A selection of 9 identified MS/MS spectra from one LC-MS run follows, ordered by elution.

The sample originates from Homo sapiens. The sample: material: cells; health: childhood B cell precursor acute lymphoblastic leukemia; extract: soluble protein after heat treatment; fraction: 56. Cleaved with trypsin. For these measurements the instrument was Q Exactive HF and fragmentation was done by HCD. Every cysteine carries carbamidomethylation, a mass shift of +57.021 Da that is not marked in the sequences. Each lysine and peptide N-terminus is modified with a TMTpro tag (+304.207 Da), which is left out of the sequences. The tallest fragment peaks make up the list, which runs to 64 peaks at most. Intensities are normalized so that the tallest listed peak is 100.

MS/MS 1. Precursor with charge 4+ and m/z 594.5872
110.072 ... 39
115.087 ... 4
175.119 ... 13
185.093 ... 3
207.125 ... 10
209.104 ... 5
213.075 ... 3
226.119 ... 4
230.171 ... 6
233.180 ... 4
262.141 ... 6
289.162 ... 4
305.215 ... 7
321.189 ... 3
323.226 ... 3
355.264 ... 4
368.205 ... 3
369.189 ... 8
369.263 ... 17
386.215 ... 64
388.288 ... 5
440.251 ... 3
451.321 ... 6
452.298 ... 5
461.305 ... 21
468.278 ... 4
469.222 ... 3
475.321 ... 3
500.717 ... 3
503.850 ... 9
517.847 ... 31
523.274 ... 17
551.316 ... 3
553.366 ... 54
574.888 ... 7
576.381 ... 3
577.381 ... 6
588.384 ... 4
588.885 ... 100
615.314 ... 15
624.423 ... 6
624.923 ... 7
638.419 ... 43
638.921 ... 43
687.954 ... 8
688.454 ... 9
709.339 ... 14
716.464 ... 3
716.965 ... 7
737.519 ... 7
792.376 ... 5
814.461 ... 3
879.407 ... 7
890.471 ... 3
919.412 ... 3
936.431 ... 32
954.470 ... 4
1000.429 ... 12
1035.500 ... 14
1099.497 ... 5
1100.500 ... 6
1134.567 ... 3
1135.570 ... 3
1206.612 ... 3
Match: KPSIAAVVGSM[+15.9949]DAHPNR picked at isotope +1
Posterior probability: 99%
Mods: oxidation on M11
Molecular formula: C90[13C]14H174N26[15N]4O30S
Calculated mass: 2373.3084 Da
Peak assignments: {"588.885": "b6++", "386.215": "y3+", "553.366": "b5++", "638.921": "b7++ M+1", "638.419": "b7++", "110.072": "imm H", "936.431": "y9-CH4SO+", "517.847": "b4++", "461.305": "b3++", "523.274": "y4+", "369.263": "b1++", "709.339": "y6+", "1035.500": "y10-CH4SO+", "175.119": "y1+", "1000.429": "y9+", "688.454": "b8++ M+1", "369.189": "y3-NH3+", "687.954": "b8++", "737.519": "b1+", "305.215": "tag ion", "716.965": "b9++ M+1", "879.407": "y8-CH4SO+", "262.141": "y4++", "1100.500": "y10+ M+1", "792.376": "y7-CH4SO+", "452.298": "b3-H2O++", "1099.497": "y10+", "209.104": "AH internal", "289.162": "y2+", "185.093": "PS internal", "1135.570": "y11-CH4SO+ M+1", "716.464": "b9++", "440.251": "PSIAA internal", "1134.567": "y11-CH4SO+", "500.717": "y9++", "368.205": "y3-H2O+"}

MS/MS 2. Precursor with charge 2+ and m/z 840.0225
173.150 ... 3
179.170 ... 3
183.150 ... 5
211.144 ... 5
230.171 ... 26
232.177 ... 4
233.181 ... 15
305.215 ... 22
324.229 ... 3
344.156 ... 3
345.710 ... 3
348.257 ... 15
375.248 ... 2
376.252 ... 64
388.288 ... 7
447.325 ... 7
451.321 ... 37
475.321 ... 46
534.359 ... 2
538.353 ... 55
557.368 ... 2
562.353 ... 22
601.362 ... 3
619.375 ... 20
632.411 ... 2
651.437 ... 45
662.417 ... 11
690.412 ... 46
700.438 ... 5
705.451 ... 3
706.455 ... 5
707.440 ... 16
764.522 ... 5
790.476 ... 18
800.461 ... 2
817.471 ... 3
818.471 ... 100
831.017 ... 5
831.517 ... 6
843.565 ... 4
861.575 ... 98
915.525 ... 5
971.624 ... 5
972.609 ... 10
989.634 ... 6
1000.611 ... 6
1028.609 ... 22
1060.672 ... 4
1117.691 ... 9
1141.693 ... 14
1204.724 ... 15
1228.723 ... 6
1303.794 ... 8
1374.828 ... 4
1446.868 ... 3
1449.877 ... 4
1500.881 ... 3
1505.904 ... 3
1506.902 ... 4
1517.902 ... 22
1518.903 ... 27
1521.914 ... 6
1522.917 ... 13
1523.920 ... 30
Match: AVSGAQPILSK
Posterior probability: 99%
Mods: only the fixed ones
Molecular formula: C63[13C]14H133N15[15N]4O21
Calculated mass: 1678.0275 Da
Cleavage: one end was not made by the enzyme
Peak assignments: {"818.471": "b6+", "861.575": "y5+", "376.252": "b1+", "538.353": "y2+", "475.321": "b2+", "690.412": "b5+", "651.437": "y3+", "451.321": "y1+", "562.353": "b3+", "305.215": "tag ion", "1028.609": "b8+", "619.375": "b4+", "790.476": "a6+", "1204.724": "y9+", "348.257": "a1+", "1141.693": "b9+", "662.417": "a5+", "972.609": "y6-NH3+", "1117.691": "y8+", "1303.794": "y10+", "447.325": "a2+", "1000.611": "a8+", "831.517": "parent-NH3++", "989.634": "y6+", "1228.723": "b10+", "915.525": "b7+", "764.522": "y4+", "211.144": "PI internal", "183.150": "PI-CO internal", "831.017": "parent-H2O++", "971.624": "y6-H2O+", "843.565": "y5-H2O+", "1060.672": "y7+", "344.156": "SGAQ internal", "601.362": "b4-H2O+", "324.229": "PIL internal", "534.359": "a3+", "800.461": "b6-H2O+"}

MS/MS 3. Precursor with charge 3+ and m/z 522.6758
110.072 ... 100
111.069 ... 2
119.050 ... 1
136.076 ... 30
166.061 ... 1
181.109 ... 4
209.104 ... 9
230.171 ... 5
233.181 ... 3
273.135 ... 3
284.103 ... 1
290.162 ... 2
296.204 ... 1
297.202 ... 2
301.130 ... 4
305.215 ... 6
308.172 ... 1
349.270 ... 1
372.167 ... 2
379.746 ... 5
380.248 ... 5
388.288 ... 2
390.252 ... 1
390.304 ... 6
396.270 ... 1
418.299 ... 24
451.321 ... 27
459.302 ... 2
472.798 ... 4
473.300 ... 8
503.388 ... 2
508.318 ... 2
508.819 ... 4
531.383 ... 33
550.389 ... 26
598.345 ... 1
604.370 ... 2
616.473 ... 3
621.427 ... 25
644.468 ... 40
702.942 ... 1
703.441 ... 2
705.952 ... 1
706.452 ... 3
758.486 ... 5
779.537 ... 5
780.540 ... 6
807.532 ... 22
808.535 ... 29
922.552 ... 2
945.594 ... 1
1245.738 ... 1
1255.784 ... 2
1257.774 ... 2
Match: ILLYHAVK picked at isotope +1
Posterior probability: 99%
Mods: only the fixed ones
Molecular formula: C63[13C]14H127N13[15N]4O16
Calculated mass: 1563.9998 Da
Peak assignments: {"110.072": "imm H", "644.468": "b3+", "531.383": "b2+", "136.076": "imm Y", "808.535": "b4+ M+1", "451.321": "y1+", "550.389": "y2+", "621.427": "y3+", "418.299": "b1+", "807.532": "b4+", "209.104": "HA internal", "473.300": "b5++ M+1", "305.215": "tag ion", "390.304": "a1+", "780.540": "a4+ M+1", "380.248": "y4++ M+1", "379.746": "y4++", "758.486": "y4+", "779.537": "a4+", "181.109": "HA-CO internal", "508.819": "b6++ M+1", "301.130": "YH internal", "472.798": "b5++", "616.473": "a3+", "273.135": "YH-CO internal", "372.167": "YHA internal", "503.388": "a2+", "508.318": "b6++", "308.172": "HAV internal"}

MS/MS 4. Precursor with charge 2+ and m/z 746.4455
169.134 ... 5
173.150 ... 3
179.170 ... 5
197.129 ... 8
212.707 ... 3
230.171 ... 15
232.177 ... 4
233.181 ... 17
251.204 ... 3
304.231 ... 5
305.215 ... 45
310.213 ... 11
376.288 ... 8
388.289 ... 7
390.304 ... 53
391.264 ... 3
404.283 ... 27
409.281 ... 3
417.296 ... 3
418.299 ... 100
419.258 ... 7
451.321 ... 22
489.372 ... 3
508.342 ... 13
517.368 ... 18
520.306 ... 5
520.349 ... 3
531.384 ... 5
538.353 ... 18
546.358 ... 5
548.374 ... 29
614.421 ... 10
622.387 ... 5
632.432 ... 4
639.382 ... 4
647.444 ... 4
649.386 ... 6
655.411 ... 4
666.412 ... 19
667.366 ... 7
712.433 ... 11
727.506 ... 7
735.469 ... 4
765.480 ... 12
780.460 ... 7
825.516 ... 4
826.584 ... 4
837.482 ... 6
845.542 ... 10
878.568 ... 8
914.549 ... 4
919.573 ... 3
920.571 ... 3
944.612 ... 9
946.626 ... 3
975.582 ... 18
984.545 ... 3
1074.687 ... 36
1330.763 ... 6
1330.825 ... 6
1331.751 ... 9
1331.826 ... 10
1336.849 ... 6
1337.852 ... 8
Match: NTFLGFGK
Posterior probability: 90%
Mods: only the fixed ones
Molecular formula: C58[13C]14H112N12[15N]4O17
Calculated mass: 1490.8742 Da
Cleavage: one end was not made by the enzyme
Peak assignments: {"305.215": "tag ion", "451.321": "y1+", "508.342": "y2+", "712.433": "y4+", "419.258": "b1+", "780.460": "b4+", "837.482": "b5+", "520.306": "b2+", "655.411": "y3+", "825.516": "y5+", "639.382": "a3+", "984.545": "b6+", "391.264": "a1+"}

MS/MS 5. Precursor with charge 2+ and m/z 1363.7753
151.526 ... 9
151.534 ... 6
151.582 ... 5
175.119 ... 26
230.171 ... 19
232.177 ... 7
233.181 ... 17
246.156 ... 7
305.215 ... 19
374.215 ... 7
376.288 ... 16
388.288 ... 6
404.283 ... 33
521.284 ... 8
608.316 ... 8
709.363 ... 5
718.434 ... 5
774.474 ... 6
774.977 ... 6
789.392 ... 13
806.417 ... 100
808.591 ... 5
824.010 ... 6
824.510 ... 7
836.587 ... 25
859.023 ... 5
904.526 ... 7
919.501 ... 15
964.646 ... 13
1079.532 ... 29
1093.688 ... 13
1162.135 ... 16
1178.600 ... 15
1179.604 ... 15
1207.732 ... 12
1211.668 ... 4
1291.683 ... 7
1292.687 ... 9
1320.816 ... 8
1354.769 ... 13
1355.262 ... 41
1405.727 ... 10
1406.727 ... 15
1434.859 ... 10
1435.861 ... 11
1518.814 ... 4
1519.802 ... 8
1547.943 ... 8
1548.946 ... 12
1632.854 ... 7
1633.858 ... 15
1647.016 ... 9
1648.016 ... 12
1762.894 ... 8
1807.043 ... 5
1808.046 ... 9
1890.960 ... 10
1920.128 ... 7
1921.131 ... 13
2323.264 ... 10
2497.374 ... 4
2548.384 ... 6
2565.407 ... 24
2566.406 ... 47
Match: VKQENLNLVCIPTSFQAR picked at isotope +1
Posterior probability: 99%
Mods: only the fixed ones
Molecular formula: C108[13C]14H203N29[15N]4O34S
Calculated mass: 2724.5242 Da
Peak assignments: {"806.417": "y7+", "1355.262": "parent-NH3++ M+1", "404.283": "b1+", "1079.532": "y9+", "175.119": "y1+", "836.587": "b2+", "305.215": "tag ion", "376.288": "a1+", "919.501": "y8+", "1179.604": "y10+ M+1", "1178.600": "y10+", "1406.727": "y12+ M+1", "1633.858": "y14+ M+1", "1921.131": "b11+ M+1", "789.392": "y7-NH3+", "964.646": "b3+", "1354.769": "parent-NH3++", "1093.688": "b4+", "1648.016": "b9+ M+1", "1207.732": "b5+", "1548.946": "b8+ M+1", "1435.861": "b7+ M+1", "1434.859": "b7+", "1405.727": "y12+", "1292.687": "y11+ M+1", "1647.016": "b9+", "1808.046": "b10+ M+1", "521.284": "y4+", "1547.943": "b8+", "1320.816": "b6+", "608.316": "y5+", "374.215": "y3+", "824.510": "b9++ M+1", "1291.683": "y11+", "246.156": "y2+", "1632.854": "y14+", "1920.128": "b11+", "824.010": "b9++", "1807.043": "b10+", "808.591": "a2+", "709.363": "y6+", "1518.814": "y13+"}

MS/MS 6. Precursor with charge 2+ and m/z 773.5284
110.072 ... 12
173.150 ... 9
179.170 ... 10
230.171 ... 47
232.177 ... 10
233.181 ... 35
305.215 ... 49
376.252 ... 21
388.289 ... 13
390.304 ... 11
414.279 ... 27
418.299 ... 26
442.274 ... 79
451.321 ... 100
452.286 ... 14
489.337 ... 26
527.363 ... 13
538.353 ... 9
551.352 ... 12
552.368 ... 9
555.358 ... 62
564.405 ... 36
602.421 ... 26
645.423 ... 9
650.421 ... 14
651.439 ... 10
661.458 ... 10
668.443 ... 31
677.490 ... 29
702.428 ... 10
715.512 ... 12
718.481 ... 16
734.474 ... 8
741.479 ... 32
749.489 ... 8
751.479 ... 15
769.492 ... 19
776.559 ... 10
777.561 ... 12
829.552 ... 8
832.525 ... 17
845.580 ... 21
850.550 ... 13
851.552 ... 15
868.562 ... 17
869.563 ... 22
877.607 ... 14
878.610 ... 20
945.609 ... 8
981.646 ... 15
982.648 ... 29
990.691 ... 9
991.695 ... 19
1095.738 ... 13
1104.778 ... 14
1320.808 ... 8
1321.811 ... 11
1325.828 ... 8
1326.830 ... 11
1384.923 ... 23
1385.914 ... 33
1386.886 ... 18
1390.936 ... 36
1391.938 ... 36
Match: HLLTVLLK picked at isotope +1
Posterior probability: 99%
Mods: only the fixed ones
Molecular formula: C61[13C]14H131N13[15N]4O16
Calculated mass: 1544.0311 Da
Peak assignments: {"451.321": "y1+", "442.274": "b1+", "555.358": "b2+", "305.215": "tag ion", "564.405": "y2+", "668.443": "b3+", "982.648": "b6+ M+1", "677.490": "y3+", "414.279": "a1+", "869.563": "b5+ M+1", "878.610": "y5+ M+1", "991.695": "y6+ M+1", "769.492": "b4+", "868.562": "b5+", "851.552": "b5-H2O+ M+1", "981.646": "b6+", "751.479": "b4-H2O+", "877.607": "y5+", "850.550": "b5-H2O+", "527.363": "a2+", "110.072": "imm H", "777.561": "y4+ M+1", "776.559": "y4+", "990.691": "y6+"}

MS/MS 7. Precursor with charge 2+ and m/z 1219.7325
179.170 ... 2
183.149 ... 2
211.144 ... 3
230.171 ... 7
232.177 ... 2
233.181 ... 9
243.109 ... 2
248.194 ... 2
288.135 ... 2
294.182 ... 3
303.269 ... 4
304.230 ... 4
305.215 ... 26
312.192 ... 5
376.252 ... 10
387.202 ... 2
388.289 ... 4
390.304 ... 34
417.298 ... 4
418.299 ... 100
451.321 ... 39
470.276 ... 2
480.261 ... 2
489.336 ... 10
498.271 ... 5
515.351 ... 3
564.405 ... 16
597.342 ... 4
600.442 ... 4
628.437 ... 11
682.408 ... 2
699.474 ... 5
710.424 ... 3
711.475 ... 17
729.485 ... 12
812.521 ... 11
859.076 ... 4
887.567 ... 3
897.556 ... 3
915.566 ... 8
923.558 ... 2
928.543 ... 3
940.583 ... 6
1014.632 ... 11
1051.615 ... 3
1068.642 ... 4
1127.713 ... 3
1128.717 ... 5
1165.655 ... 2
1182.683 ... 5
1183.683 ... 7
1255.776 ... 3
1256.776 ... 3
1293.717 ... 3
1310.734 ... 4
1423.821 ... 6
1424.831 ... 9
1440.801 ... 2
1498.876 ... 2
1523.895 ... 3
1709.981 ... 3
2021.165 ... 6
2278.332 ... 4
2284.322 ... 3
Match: LPLTWVLQNQQTFLK picked at isotope +1
Posterior probability: 99%
Mods: only the fixed ones
Molecular formula: C103[13C]14H187N23[15N]4O28
Calculated mass: 2436.4390 Da
Peak assignments: {"418.299": "b1+", "451.321": "y1+", "390.304": "a1+", "305.215": "tag ion", "711.475": "y3+", "564.405": "y2+", "729.485": "b4+", "628.437": "b3+", "812.521": "y4+", "1014.632": "b6+", "1424.831": "y9+ M+1", "915.566": "b5+", "1183.683": "y7+ M+1", "1423.821": "y9+", "940.583": "y5+", "1128.717": "b7+ M+1", "1182.683": "y7+", "312.192": "PLT internal", "498.271": "PLTW internal", "597.342": "PLTWV internal", "600.442": "a3+", "1310.734": "y8+", "1068.642": "y6+", "515.351": "b2+", "897.556": "b5-H2O+", "1127.713": "b7+", "887.567": "a5+", "1293.717": "y8-NH3+", "1256.776": "b8+ M+1", "1255.776": "b8+", "211.144": "PL internal", "1051.615": "y6-NH3+", "294.182": "PLT-H2O internal", "710.424": "PLTWVL internal", "923.558": "y5-NH3+", "183.149": "PL-CO internal", "243.109": "QN internal", "288.135": "TW internal", "387.202": "TWV internal", "1165.655": "y7-NH3+"}

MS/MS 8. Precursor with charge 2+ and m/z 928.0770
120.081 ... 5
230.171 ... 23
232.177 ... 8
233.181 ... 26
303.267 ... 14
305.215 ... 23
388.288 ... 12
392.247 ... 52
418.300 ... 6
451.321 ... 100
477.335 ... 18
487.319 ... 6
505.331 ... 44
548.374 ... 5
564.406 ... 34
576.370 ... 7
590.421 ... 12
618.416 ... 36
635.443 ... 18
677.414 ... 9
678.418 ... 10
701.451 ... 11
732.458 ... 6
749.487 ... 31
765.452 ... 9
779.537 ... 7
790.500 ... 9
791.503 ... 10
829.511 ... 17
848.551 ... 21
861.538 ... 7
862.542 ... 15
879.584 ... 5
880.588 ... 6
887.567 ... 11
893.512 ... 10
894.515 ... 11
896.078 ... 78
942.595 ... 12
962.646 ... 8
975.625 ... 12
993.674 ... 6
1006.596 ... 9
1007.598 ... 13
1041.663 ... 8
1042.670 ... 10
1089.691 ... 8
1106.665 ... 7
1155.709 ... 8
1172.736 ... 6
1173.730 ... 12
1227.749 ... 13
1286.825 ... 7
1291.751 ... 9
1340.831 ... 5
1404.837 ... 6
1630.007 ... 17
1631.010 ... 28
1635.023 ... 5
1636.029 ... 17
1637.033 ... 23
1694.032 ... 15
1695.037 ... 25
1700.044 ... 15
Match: SIIM[+15.9949]QIVNALK picked at isotope +1
Posterior probability: 99%
Mods: oxidation on M4
Molecular formula: C71[13C]14H150N16[15N]4O22S
Calculated mass: 1853.1305 Da
Peak assignments: {"451.321": "y1+", "392.247": "b1+", "505.331": "b2+", "618.416": "b3+", "564.406": "y2+", "749.487": "y4+", "305.215": "tag ion", "848.551": "y5+", "477.335": "a2+", "635.443": "y3+", "829.511": "b5-CH4SO+", "1007.598": "b6+ M+1", "590.421": "a3+", "942.595": "b6-CH4SO+", "1173.730": "y8-CH4SO+ M+1", "894.515": "b5+ M+1", "701.451": "b4-CH4SO+", "1042.670": "b7-CH4SO+ M+1", "893.512": "b5+", "1006.596": "b6+", "765.452": "b4+", "1155.709": "b8-CH4SO+", "1041.663": "b7-CH4SO+", "1089.691": "y7+", "487.319": "b2-H2O+", "1172.736": "y8-CH4SO+", "732.458": "y4-NH3+"}

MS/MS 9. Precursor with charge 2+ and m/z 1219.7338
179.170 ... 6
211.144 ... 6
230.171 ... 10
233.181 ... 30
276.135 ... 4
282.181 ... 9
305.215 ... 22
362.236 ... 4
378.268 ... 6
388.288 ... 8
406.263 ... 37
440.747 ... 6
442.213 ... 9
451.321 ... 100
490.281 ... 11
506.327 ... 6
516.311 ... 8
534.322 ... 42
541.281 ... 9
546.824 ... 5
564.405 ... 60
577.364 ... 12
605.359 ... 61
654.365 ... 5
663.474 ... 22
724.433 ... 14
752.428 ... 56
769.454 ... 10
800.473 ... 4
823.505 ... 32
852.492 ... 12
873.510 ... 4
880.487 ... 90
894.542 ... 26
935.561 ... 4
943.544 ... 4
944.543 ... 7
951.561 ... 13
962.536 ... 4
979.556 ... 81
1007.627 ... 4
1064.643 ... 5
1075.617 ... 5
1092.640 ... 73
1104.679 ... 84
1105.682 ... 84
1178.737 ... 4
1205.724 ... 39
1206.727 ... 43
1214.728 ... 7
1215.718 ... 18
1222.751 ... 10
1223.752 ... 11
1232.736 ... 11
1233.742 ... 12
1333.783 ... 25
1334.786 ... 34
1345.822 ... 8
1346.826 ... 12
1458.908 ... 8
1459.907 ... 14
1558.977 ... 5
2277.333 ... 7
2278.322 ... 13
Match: TQAFQVLLQPLACVLK picked at isotope +1
Posterior probability: 99%
Mods: only the fixed ones
Molecular formula: C100[13C]14H191N23[15N]4O28S
Calculated mass: 2436.4424 Da
Peak assignments: {"451.321": "y1+", "880.487": "b5+", "1105.682": "y7+ M+1", "1104.679": "y7+", "979.556": "b6+", "1092.640": "b7+", "605.359": "b3+", "564.405": "y2+", "752.428": "b4+", "1206.727": "b8+ M+1", "534.322": "b2+", "1205.724": "b8+", "406.263": "b1+", "1334.786": "b9+ M+1", "823.505": "y4+", "894.542": "y5+", "1333.783": "b9+", "305.215": "tag ion", "663.474": "y3+", "1215.718": "y8-NH3+", "1459.907": "y10+ M+1", "724.433": "a4+", "951.561": "a6+", "1346.826": "y9+ M+1", "577.364": "a3+", "852.492": "a5+", "1233.742": "y8+ M+1", "1232.736": "y8+", "282.181": "PLA internal", "541.281": "PLACV internal", "442.213": "PLAC internal", "516.311": "b2-H2O+", "1458.908": "y10+", "1345.822": "y9+", "378.268": "a1+", "506.327": "a2+", "211.144": "PL internal", "654.365": "PLACVL internal", "1075.617": "b7-NH3+", "1064.643": "a7+", "1007.627": "y6+", "962.536": "b6-NH3+", "276.135": "FQ internal"}